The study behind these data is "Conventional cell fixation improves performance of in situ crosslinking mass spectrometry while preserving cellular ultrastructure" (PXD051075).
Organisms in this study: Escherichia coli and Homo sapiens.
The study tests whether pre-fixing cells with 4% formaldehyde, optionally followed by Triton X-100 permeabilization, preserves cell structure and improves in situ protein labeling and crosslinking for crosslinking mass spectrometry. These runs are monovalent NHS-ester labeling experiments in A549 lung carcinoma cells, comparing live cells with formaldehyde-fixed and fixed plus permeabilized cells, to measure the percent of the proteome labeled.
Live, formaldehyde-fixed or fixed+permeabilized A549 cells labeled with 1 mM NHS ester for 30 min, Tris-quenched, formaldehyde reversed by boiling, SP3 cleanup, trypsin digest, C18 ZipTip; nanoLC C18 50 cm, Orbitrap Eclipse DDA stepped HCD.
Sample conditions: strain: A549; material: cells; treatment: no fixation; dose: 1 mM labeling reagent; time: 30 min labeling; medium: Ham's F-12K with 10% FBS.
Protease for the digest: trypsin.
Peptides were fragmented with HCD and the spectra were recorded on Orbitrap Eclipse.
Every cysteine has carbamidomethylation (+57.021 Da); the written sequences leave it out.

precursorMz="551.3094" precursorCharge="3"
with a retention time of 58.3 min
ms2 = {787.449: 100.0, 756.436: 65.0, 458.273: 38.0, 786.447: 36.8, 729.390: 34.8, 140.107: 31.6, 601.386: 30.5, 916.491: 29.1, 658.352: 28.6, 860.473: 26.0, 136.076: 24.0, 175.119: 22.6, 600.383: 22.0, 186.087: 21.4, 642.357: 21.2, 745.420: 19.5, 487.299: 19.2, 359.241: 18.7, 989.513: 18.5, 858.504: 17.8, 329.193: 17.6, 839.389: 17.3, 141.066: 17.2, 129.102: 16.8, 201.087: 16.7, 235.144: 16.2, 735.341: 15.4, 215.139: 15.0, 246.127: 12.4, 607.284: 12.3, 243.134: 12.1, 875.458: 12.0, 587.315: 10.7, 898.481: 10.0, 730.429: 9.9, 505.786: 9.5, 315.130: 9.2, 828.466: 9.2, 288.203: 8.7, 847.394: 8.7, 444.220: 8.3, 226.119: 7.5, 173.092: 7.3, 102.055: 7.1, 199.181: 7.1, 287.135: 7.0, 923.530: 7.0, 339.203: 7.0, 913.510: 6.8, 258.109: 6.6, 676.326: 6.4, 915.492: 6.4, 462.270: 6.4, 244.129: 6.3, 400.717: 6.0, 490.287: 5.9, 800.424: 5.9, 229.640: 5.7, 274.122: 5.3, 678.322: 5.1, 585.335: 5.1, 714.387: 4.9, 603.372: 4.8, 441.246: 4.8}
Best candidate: RVELSGPK[+56.0262]AAEPVSR (strong)
Modifications: propionylation on K8
Calculated monoisotopic mass: 1650.9053 Da
Share of listed intensity explained: 20%
Bonds covered: 8 of 14
Protein: Septin-9 (SEPTIN9, Q9UHD8)
Taxon: Homo sapiens
Measured neutral mass: 1650.906 Da
Fragment annotation: 175.12 = y1 | 458.27 = y4 | 229.64 = y4²⁺ | 587.32 = y5 | 658.35 = y6 | 729.39 = y7 | 913.51 = y8 | 505.79 = y9²⁺ | 585.34 = b5 | 642.36 = b6 | 923.53 = b8 | 462.27 = b8²⁺ | 441.25 = y4-NH3 | 102.06 = imm. E